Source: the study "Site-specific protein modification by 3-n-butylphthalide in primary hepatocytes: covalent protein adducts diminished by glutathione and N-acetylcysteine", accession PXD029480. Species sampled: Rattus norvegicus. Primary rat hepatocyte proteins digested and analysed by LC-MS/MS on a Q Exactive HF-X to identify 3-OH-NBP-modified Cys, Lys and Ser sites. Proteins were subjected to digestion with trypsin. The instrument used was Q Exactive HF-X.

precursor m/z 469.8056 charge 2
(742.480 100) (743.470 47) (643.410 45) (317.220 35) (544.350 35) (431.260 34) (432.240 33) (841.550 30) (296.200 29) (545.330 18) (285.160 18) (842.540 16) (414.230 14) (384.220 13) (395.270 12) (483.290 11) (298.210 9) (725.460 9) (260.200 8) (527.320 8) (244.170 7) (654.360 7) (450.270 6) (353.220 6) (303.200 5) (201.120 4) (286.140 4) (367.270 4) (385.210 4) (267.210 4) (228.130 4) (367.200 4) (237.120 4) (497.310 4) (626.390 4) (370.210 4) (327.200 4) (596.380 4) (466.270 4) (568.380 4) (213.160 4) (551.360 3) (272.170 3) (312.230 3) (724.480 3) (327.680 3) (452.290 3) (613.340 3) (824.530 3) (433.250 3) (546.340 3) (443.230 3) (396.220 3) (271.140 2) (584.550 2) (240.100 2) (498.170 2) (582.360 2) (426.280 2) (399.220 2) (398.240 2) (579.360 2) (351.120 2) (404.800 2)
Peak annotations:
- y2 +LK, 260.200
- y3 +G, 317.220
- y4 +N, 431.260
- y5 +I, 544.350
- y6 +V, 643.410
- y7 +V, 742.480
- y8 +V, 841.550
- b3 +PVV, 296.200
- b4 +V, 395.270
- y4-NH3, 414.230
- y5-NH3, 527.320
- y6-NH3, 626.390
- y7-NH3, 725.460
- y8-NH3, 824.530
- a4, 367.270
- internal-VI, 213.160
- internal-VVI, 312.230
- internal-INGL, 398.240
Matches: {"PVVVINGLK": 0.99}
Modifications: none
Bonds covered: 7 of 8
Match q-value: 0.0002